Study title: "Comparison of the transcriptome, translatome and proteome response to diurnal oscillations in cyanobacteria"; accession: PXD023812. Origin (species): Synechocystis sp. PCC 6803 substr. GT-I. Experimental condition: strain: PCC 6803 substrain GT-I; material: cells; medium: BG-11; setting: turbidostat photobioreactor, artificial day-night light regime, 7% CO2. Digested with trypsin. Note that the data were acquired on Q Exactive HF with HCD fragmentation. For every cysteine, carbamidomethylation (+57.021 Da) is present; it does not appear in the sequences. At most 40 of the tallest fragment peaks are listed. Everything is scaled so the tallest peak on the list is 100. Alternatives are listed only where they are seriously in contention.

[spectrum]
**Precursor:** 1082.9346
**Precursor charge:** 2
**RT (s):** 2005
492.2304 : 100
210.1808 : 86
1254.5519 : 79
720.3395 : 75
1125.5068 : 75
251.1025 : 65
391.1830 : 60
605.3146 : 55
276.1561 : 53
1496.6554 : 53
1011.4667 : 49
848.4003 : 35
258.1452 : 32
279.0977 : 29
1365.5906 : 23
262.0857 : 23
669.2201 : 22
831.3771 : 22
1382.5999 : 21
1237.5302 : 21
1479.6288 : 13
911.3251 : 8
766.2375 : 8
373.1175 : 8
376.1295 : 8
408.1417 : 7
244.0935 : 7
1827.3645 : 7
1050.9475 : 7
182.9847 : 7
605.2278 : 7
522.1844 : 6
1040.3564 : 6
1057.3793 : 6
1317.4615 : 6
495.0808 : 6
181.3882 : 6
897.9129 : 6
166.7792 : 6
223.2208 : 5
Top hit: DYENM[Oxidation]NQENYQDLTDEK [very high, 99%]
Modifications: oxidation on M5
Chemical formula: C88H129N23O39S
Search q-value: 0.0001
Source protein: Slr0582 protein (slr0582, Q55409)
Order taken from the database: D1-Y2, E16-K17
Assignments:
y2 276.1561
y3 391.1830
y4 492.2304
y5 605.3146
y6 720.3395
y7 848.4003
y8 1011.4667
y9 1125.5068
y10 1254.5519
y11 1382.5999
y12 1496.6554
b2 279.0977
b3 408.1417
b4 522.1844
b5 669.2201
b7 911.3251
b8 1040.3564
b10 1317.4615
y2-H2O 258.1452
y7-NH3 831.3771
y10-NH3 1237.5302
y11-NH3 1365.5906
y12-NH3 1479.6288
b6-NH3 766.2375
a2 251.1025
int(EN) 244.0935
int(NM[Oxidation]) 262.0857
int(NM[Oxidation]N) 376.1295